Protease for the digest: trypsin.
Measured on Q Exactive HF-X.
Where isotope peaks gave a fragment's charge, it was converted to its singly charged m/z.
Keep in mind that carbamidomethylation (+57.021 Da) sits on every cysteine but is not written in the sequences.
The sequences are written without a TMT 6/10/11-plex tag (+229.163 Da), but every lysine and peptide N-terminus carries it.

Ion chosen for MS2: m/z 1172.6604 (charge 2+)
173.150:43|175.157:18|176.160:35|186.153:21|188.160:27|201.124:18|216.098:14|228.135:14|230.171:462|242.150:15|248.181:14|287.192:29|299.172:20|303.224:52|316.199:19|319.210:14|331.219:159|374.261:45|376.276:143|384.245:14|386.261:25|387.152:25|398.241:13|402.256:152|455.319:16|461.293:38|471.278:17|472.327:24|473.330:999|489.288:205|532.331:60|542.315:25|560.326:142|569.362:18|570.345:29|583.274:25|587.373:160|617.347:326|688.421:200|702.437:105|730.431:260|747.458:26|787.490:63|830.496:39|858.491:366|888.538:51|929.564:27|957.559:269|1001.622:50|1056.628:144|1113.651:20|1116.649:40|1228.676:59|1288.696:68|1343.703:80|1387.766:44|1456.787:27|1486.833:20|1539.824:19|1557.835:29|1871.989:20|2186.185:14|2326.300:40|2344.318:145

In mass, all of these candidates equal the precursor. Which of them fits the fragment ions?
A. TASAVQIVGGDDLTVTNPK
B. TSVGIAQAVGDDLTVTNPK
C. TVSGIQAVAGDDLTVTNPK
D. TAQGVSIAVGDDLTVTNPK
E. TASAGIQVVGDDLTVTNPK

Choice E (TASAGIQVVGDDLTVTNPK).

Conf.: almost certain
Fragment annotation:
201.124: int. TV
216.098: int. TN
228.135: int. QV
230.171: cleaved tag
242.150: int. IQ
299.172: int. GIQ
303.224: a1
331.219: b1
374.261: a2
376.276: y1
384.245: b2-H2O
387.152: int. VGDD
398.241: int. GIQV
402.256: b2
455.319: y2-H2O
461.293: a3
471.278: b3-H2O
473.330: y2
489.288: b3
532.331: a4
542.315: b4-H2O
560.326: b4
569.362: y3-H2O
570.345: y3-NH3
587.373: y3
617.347: b5
688.421: y4
702.437: a6
730.431: b6
787.490: y5
830.496: a7
858.491: b7
888.538: y6
929.564: a8
957.559: b8
1001.622: y7
1056.628: b9
1113.651: b10
1116.649: y8
1228.676: b11
1288.696: y10
1343.703: b12
1387.766: y11
1456.787: b13
1486.833: y12
1539.824: b14-H2O
1557.835: b14
1871.989: b17
2344.318: prec